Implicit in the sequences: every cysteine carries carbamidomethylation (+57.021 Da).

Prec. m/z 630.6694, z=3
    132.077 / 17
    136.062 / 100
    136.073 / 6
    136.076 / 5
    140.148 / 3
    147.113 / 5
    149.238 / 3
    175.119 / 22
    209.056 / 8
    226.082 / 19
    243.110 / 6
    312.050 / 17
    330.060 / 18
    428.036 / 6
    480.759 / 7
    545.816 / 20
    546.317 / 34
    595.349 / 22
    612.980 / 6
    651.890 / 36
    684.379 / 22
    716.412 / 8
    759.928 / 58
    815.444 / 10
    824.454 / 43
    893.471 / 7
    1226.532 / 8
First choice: NQESELVIHRPNGQIR 0.99
Mass error: -0.2 ppm
Residues the ladder does not order: N1-Q2, I8-R10, P11-I15
Assigned peaks: 175.119 (y1), 226.082 (b2-NH3), 243.110 (b2), 480.759 (y8-NH3^2+), 545.816 (y9^2+), 595.349 (y10^2+), 651.890 (y11^2+), 684.379 (y6), 716.412 (y12^2+), 759.928 (y13^2+), 815.444 (y14-H2O^2+), 824.454 (y14^2+)

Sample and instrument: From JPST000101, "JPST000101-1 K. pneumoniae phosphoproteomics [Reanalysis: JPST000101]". This one is from Klebsiella pneumoniae. Experimental condition: extract: phosphopeptide enrichment. The protease used was trypsin. Data acquired on TripleTOF 5600.